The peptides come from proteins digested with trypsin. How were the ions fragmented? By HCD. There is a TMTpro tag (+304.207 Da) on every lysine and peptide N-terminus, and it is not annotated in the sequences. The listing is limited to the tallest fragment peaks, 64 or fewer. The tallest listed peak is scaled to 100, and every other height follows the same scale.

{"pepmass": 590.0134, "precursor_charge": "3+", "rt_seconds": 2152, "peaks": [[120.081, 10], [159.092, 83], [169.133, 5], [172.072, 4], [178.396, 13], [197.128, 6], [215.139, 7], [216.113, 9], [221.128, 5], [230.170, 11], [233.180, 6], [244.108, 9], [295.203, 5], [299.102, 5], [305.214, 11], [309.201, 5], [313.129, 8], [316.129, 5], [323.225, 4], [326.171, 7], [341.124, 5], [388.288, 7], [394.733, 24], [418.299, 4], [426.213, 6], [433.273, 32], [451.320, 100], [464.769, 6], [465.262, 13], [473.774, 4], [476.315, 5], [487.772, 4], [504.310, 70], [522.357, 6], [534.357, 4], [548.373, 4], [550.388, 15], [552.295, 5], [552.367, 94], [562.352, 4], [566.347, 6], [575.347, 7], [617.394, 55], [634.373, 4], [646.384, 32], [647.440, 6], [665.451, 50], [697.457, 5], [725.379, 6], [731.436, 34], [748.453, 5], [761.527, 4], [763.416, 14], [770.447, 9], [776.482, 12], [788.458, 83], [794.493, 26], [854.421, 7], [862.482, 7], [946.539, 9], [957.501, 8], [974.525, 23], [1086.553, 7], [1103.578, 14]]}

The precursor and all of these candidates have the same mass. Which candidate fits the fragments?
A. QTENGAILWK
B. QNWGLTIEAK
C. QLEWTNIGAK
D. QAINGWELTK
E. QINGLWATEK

QAINGWELTK, choice D.

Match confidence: near certain
Peaks accounted for:
m/z 159.092: immonium W
m/z 172.072: int. NG
m/z 197.128: int. LT-H2O
m/z 215.139: int. LT
m/z 216.113: int. GW-CO
m/z 244.108: int. GW
m/z 305.214: intact tag
m/z 316.129: int. WE
m/z 433.273: b1
m/z 451.320: y1
m/z 476.315: a2
m/z 504.310: b2
m/z 534.357: y2-H2O
m/z 552.367: y2
m/z 617.394: b3
m/z 647.440: y3-H2O
m/z 665.451: y3
m/z 731.436: b4
m/z 770.447: b5-H2O
m/z 776.482: y4-H2O
m/z 788.458: b5
m/z 794.493: y4
m/z 1086.553: b7-NH3
m/z 1103.578: b7